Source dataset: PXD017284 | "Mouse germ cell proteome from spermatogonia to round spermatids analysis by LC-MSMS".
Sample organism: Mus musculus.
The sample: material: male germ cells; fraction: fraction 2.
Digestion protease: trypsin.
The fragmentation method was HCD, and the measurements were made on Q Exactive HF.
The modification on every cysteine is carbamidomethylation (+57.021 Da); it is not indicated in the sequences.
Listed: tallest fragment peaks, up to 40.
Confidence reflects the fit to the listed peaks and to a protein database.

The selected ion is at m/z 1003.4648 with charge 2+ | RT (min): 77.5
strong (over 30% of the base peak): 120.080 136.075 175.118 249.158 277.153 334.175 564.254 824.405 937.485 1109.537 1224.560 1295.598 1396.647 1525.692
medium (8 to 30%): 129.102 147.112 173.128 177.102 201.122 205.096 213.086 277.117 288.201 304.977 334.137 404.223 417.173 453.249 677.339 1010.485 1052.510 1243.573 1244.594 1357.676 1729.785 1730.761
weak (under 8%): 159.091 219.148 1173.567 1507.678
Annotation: 175.118 [y1 +R], 404.223 [y3 +TQ], 564.254 [y4 +C], 677.339 [y5 +I], 824.405 [y6 +F], 937.485 [y7 +I], 1052.510 [y8 +D], 1109.537 [y9 +G], 1224.560 [y10 +N(+0.98)], 1295.598 [y11 +A], 1396.647 [y12 +T], 1525.692 [y13 +E], 1729.785 [y15 +GF], 277.153 [b2 +YI], 334.175 [b3 +G], 1507.678 [y13-H2O], 249.158 [a2], 177.102 [internal-GF-CO], 205.096 [internal-GF], 277.117 [internal-FE], 334.137 [internal-GFE], 120.080 [imm. F], 136.075 [imm. Y]
Best hit: YIGFETAN(+0.98)GDIFICTQR
Est. probability: 0.99
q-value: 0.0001 | Precursor neutral mass: 2004.915 Da | Residues whose order the peaks leave open: Y1-I2, T15-Q16